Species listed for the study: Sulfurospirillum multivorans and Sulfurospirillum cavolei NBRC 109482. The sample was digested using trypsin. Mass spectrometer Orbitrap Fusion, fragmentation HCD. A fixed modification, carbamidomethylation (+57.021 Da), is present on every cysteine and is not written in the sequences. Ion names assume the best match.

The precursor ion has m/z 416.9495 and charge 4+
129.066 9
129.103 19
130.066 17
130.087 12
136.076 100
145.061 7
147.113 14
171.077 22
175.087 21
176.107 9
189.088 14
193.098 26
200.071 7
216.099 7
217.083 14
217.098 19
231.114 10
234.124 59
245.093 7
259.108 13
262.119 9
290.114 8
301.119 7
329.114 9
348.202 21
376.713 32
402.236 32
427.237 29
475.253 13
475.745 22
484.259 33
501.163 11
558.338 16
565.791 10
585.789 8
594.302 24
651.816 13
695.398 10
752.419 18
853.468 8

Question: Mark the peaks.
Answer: 147.113 (y1 +K), 402.236 (y4 +PGT), 558.338 (y5 +R), 695.398 (y6 +H), 348.202 (y6^2+), 752.419 (y7 +G), 376.713 (y7^2+), 853.468 (y8 +T), 427.237 (y8^2+), 484.259 (y9^2+ +N), 565.791 (y10^2+ +Y), 594.302 (y11^2+ +G), 651.816 (y12^2+ +D), 262.119 (b2 +NF), 129.103 (y1-H2O), 130.087 (y1-NH3), 475.253 (y9-H2O^2+), 475.745 (y9-NH3^2+), 585.789 (y11-NH3^2+), 245.093 (b2-NH3), 234.124 (a2), 189.088 (internal-TD-CO), 216.099 (internal-NT), 217.083 (internal-TD), 136.076 (imm. Y)

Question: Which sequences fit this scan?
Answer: NFTDGYNTGHRPGTK, 0.99

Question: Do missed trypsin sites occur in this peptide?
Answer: Missed sites: 0.